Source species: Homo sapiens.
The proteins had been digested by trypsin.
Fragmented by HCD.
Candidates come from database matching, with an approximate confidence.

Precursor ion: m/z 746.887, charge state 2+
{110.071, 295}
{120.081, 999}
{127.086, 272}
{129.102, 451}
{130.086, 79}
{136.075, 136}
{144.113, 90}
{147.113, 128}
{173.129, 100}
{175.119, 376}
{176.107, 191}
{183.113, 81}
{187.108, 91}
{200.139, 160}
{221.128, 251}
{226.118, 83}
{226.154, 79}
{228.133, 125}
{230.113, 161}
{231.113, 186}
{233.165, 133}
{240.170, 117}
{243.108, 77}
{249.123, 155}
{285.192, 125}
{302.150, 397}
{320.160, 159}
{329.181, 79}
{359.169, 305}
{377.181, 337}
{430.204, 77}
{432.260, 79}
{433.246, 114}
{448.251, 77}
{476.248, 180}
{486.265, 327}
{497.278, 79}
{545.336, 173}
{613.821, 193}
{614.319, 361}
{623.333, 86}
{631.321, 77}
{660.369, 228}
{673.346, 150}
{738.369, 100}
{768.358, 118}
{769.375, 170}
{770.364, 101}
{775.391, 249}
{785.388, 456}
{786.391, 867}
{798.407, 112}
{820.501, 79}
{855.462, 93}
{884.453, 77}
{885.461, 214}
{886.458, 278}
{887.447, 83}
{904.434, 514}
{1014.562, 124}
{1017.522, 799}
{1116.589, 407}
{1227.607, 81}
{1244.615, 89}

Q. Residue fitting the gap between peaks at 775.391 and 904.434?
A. Spacing 129.043 -> glutamate (E), residue mass 129.043.

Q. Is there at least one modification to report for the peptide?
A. The answer is no.

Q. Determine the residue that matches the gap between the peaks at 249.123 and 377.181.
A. The gap comes to 128.058. The residue that fits is glutamine (Q), residue mass 128.059.

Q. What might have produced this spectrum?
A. FTQVLEDDEKIR (near certain, 99%)

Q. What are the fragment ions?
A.
  120.081 immonium F
  1017.522 y8
  904.434 y7
  1116.589 y9
  175.119 y1
  614.319 y10-NH3++
  377.181 b3
  359.169 b3-H2O
  221.128 a2
  775.391 y6
  660.369 y5
  613.821 y10-H2O++
  231.113 b2-H2O
  476.248 b4
  545.336 y4
  230.113 internal TQ
  200.139 internal QV-CO
  249.123 b2
  673.346 y11++
  228.133 internal QV
  738.369 p-NH3++
  1227.607 y10-NH3
  329.181 internal TQV
  448.251 a4

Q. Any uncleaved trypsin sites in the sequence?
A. The enzyme failed to cut after K10, giving a count of 1.

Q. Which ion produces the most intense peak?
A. m/z 120.081 is assigned as immonium F, that is, the immonium ion of phenylalanine.

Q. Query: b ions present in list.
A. b2, b3 and b4.